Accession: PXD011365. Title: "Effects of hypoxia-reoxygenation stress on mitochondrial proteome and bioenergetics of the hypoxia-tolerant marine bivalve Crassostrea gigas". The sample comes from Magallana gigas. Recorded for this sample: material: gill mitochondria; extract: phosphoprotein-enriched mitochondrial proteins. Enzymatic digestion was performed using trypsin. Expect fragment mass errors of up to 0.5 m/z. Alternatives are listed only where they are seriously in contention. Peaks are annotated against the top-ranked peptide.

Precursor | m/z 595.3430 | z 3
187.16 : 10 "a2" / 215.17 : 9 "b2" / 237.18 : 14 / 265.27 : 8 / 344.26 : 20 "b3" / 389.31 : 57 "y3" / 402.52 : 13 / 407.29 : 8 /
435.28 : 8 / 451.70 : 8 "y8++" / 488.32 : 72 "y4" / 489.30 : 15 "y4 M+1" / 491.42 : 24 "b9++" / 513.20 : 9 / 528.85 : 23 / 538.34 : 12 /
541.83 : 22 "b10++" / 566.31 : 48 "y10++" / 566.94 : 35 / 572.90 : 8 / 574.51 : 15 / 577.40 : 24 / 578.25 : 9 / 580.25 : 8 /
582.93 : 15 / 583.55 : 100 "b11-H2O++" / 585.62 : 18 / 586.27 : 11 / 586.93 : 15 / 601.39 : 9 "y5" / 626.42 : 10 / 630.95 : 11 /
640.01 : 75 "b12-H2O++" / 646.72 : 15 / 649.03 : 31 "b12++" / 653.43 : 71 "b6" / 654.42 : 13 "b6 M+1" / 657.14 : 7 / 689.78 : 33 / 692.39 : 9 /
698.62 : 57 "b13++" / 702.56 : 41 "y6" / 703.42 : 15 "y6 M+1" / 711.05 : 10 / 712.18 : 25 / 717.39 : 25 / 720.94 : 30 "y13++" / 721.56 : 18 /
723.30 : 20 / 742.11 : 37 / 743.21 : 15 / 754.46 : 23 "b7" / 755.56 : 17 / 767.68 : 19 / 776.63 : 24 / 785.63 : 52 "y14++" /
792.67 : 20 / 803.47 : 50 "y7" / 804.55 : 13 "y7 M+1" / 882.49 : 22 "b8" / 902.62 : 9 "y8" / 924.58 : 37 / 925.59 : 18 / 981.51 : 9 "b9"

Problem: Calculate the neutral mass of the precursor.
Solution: 1783.007 Da, the result of (m/z minus 1.00728) times 3.

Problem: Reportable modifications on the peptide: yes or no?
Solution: Modifications to report: none.

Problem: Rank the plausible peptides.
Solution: TLEPLVTQVTTLVNQK (confidence 99%)